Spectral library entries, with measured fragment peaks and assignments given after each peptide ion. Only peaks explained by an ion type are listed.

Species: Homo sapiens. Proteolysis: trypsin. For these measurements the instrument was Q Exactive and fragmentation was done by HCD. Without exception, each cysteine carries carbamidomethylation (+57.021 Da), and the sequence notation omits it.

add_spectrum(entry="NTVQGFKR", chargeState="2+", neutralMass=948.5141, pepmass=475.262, peaks=[(112.087,8,"R-NH3 immonium"),(120.081,7,"F immonium"),(157.108,4,"y(1)-H2O"),(158.092,17,"y(1)-NH3"),(175.118,100,"y(1)"),(188.103,15,"a(2)"),(198.087,11,"b(2)-H2O"),(216.097,15,"b(2)"),(297.156,5,"b(3)-H2O"),(309.672,3,"y(5)-NH3^2"),(315.165,3,"b(3)"),(367.718,6,"y(6)^2"),(418.239,4,"y(7)^2"),(466.753,11,"precursor-NH3^2"),(507.303,17,"y(4)"),(618.338,6,"y(5)-NH3"),(635.361,26,"y(5)"),(734.429,18,"y(6)")])
Confidence: confident, 99%

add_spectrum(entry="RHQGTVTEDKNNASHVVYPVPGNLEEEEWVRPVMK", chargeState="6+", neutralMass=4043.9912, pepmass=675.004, peaks=[(110.071,72,"H immonium"),(127.086,7,"internal PG-CO"),(129.102,29,"y(1)-H2O"),(130.086,8,"y(1)-NH3"),(136.076,27,"Y immonium"),(147.112,11,"y(1)"),(155.081,16,"internal PG"),(159.092,8,"W immonium"),(169.133,12,"internal PV-CO"),(197.127,7,"internal PV"),(269.124,25,"internal PGN"),(278.153,6,"y(2)"),(382.207,5,"internal PGNL"),(474.276,7,"y(4)"),(559.269,27,"b(15)^3"),(592.290,20,"b(16)^3"),(604.969,85,"y(15)^3"),(625.313,32,"b(17)^3"),(630.380,8,"y(5)"),(651.826,8,"y(10)^2"),(670.337,8,"y(17)^3"),(679.364,8,"b(6)"),(679.669,100,"b(18)^3"),(712.020,12,"b(19)^3"),(716.349,18,"y(11)^2"),(745.041,51,"b(20)^3"),(760.861,7,"b(14)-H2O^2"),(769.865,12,"b(14)^2"),(772.889,7,"y(12)^2"),(773.387,8,"y(12)^2 isotope"),(829.904,10,"y(13)^2"),(830.406,12,"y(13)^2 isotope"),(834.414,8,"b(23)^3"),(838.398,12,"b(15)^2"),(858.426,14,"y(14)^2"),(887.935,5,"b(16)^2"),(898.439,14,"y(15)-NH3^2"),(906.951,94,"y(15)^2"),(915.525,8,"y(7)"),(937.465,12,"b(17)^2"),(1018.997,7,"b(18)^2"),(1024.484,8,"b(9)"),(1044.562,5,"y(8)"),(1302.637,6,"y(10)")])
Confidence: confident, 99%